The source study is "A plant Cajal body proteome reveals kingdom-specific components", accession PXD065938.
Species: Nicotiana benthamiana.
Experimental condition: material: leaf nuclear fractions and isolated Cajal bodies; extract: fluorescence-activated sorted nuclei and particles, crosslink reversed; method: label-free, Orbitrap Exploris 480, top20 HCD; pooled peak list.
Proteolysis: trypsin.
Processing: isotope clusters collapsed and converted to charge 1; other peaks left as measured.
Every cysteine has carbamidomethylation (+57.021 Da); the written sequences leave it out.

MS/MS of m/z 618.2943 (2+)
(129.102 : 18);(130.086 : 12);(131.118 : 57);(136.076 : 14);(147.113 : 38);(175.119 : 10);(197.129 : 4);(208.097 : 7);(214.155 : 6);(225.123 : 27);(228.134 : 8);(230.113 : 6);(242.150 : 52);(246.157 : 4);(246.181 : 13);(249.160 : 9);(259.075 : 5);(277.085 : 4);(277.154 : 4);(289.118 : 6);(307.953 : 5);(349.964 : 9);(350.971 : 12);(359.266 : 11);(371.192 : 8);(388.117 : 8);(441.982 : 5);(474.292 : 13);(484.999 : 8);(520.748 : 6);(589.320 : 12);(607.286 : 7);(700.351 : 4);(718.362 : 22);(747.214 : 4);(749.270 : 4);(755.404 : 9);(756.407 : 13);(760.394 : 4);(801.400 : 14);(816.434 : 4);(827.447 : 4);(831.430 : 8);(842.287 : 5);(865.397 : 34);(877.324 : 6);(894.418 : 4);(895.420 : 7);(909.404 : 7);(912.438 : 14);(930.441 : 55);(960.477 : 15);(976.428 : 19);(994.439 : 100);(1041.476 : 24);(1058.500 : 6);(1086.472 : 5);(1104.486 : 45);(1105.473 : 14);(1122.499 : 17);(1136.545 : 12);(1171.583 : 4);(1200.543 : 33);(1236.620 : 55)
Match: LQEM[Oxidation]EDDLVK
Confidence: 99%
Alternative assignments: none in contention
Formula: C51H86N12O21S
Calculated monoisotopic mass: 1234.5751 Da
Precursor error: -0.9 ppm
Intensity explained: 57%
Cleavages seen: 9 of 9
Precursor neutral mass: 1234.574 Da
Fragment assignments:
129.10  y1-18
130.09  y1-17
147.11  y1
214.16  a2
225.12  b2-17
242.15  b2
246.18  y2
259.08  int(EM[Oxidation]-18)
277.09  int(EM[Oxidation])
359.27  y3
371.19  b3
474.29  y4
589.32  y5
700.35  y6-18
718.36  y6
801.40  y7-64
865.40  y7
877.32  b7
930.44  y8-64
976.43  y8-18
994.44  y8
1058.50  y9-64
1104.49  y9-18
1105.47  y9-17
1122.50  y9